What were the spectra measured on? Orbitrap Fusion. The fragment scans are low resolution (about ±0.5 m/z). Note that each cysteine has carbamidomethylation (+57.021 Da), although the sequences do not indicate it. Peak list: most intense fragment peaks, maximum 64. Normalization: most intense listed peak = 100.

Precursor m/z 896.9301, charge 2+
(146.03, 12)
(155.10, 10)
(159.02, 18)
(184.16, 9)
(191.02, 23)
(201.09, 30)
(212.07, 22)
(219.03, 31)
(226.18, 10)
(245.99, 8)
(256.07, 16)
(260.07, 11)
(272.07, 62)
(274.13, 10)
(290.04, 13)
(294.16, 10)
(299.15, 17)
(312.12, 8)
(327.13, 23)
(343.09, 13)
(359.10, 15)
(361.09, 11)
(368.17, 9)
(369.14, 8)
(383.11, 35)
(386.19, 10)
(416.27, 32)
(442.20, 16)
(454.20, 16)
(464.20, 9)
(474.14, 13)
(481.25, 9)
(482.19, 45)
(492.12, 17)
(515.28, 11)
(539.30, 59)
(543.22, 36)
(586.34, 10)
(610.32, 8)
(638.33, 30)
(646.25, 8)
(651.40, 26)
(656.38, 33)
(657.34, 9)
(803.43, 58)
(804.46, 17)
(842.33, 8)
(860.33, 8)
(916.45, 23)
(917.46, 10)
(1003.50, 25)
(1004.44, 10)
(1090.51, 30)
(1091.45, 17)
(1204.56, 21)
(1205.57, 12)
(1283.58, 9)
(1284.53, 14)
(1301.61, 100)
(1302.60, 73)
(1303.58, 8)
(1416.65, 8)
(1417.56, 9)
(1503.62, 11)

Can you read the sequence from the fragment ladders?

Precursor record: m/z 896.9301 | charge 2+ | neutral mass 1791.846 Da.

The y ions, taken from the C-terminus, build up from water plus a proton (19.018):
y(n) 155.10: +136.08 = a stretch that the mass alone does not identify
y(n) 226.18: +71.08 = A
y(n) 327.13: +100.95 = T
y(n) 442.20: +115.07 = D
y(n) 543.22: +101.02 = T
y(n) 656.38: +113.16 = L/I
y(n) 803.43: +147.05 = F
y(n) 916.45: +113.02 = L/I
y(n) 1003.50: +87.05 = S
y(n) 1090.51: +87.01 = S
y(n) 1204.56: +114.05 = N
y(n) 1301.61: +97.05 = P
y(n) 1416.65: +115.04 = D
y(n) 1503.62: +86.97 = S
MH+ minus the last y ion: 289.23 = a gap consistent with C(+57.02) + E

b ions in order from the N-terminus, measured from a proton (1.007):
b2 219.03: +218.02 = a gap consistent with A + F, or A + M(+15.99), or M + S
b3 290.04: +71.01 = A
b5 492.12: +202.08 = a gap consistent with A + M, or D + S, or T + T

Result: [gap 218.02]ASDPNSSLFLTDTA[gap 136.08], incomplete where a mass is shown. Read L as L or I.

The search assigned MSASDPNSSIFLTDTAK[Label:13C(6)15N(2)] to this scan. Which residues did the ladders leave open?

MS weighs 218.073, for the gap of 218.02.
K[Label:13C(6)15N(2)] weighs 136.109, for the gap of 136.08.
Whole peptide: calculated 1791.844 Da, measured 1791.846.

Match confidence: 99%
Ion assignments: 155.10 (y1+), 226.18 (y2+), 327.13 (y3+), 442.20 (y4+), 543.22 (y5+), 656.38 (y6+), 803.43 (y7+), 916.45 (y8+), 1003.50 (y9+), 1090.51 (y10+), 1204.56 (y11+), 1301.61 (y12+), 651.40 (y12++), 1416.65 (y13+), 1503.62 (y14+), 219.03 (b2+), 290.04 (b3+), 492.12 (b5+), 638.33 (y6-H2O+), 1283.58 (y12-H2O+), 201.09 (b2-H2O+), 272.07 (b3-H2O+), 359.10 (b4-H2O+), 474.14 (b5-H2O+), 860.33 (b9-NH3+), 191.02 (a2+), 464.20 (a5+), 657.34 (y6+ M+1), 804.46 (y7+ M+1), 917.46 (y8+ M+1), 1004.44 (y9+ M+1), 1091.45 (y10+ M+1), 1205.57 (y11+ M+1), 1302.60 (y12+ M+1)